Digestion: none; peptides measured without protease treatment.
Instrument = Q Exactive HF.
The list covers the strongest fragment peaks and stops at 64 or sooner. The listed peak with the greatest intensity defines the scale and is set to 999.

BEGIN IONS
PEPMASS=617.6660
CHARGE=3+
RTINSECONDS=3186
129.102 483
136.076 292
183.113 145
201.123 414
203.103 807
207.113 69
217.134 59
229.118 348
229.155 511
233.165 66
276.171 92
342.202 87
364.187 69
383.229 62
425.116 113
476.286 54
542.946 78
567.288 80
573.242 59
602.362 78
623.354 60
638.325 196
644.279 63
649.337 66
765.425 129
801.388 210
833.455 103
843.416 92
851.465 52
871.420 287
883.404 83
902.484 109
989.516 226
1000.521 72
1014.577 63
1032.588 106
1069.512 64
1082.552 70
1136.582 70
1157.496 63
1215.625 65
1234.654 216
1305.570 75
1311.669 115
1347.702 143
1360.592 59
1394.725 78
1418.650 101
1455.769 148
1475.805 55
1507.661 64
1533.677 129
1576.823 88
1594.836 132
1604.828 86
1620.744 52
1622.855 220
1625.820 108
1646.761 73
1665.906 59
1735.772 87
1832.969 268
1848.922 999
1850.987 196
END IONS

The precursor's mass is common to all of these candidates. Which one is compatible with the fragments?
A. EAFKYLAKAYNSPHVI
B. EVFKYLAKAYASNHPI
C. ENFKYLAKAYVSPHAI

The answer is B. Matched fragment ions of the b and y series: 0 for A, 9 for B and 1 for C.

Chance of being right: 99%
Peak assignments: imm Y 136.076, a2 201.123, b2 229.118, y2 229.155, internal-KYLA 476.286, y5 567.288, y6 638.325, b5-H2O 649.337, y7 801.388, b7-H2O 833.455, b7 851.465, y9 1000.521, b9-H2O 1032.588, y12 1347.702, y13 1475.805, b14-H2O 1604.828, precursor 1850.987